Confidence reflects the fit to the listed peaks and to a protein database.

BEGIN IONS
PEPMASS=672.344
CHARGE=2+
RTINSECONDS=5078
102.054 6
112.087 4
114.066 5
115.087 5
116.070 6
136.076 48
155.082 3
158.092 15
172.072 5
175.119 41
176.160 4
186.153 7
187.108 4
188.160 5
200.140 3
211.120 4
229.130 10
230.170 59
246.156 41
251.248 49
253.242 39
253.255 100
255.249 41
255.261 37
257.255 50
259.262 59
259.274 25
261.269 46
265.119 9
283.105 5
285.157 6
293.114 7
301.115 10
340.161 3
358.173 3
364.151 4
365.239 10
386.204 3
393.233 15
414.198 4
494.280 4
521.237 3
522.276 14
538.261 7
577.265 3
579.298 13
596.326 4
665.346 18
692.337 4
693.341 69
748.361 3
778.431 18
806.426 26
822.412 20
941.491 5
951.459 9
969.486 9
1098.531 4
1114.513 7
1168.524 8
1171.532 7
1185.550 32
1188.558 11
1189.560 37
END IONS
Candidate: [+229.1629]-YEGNLYEAR - confident
Theoretical neutral mass: 1342.6720 Da | Share of listed intensity explained: 44% | Bonds covered: 8 of 8 | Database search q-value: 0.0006 | From protein: Myosin heavy chain (MGAL_10B062845, A0A8B6EPW8) | Position in protein: 715-723 | Protein's organism: Mytilus galloprovincialis | Observed mass: 1342.673 Da
Matched peaks: b4 = 693.341, intact tag = 230.170, imm Y = 136.076, y2 = 246.156, y1 = 175.119, b5 = 806.426, y7 = 822.412, a5 = 778.431, a4 = 665.346, y1-NH3 = 158.092, b1 = 393.233, b2 = 522.276, b3 = 579.298, a1 = 365.239, y2-NH3 = 229.130, int(EGN) = 301.115, y8 = 951.459, b6 = 969.486, y4 = 538.261, int(GNL) = 285.157, imm E = 102.054, int(EGN-H2O) = 283.105, a6 = 941.491, int(EGNL) = 414.198, imm R-NH3 = 112.087, a2 = 494.280, b7 = 1098.531, int(YEA) = 364.151, y4-NH3 = 521.237, y6-NH3 = 748.361, y3-NH3 = 358.173

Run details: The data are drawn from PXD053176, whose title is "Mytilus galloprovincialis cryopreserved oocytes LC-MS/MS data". The origin of the sample is Mytilus galloprovincialis. Conditions of this sample: material: oocytes; multiplexed conditions: seawater control, DMSO 1.5 M, ethylene glycol 1.5 M, each cryoprotectant with flash freezing or monitored slow freezing; fraction: 2. Protein digestion was performed with trypsin. Spectrometer: LTQ Orbitrap Elite.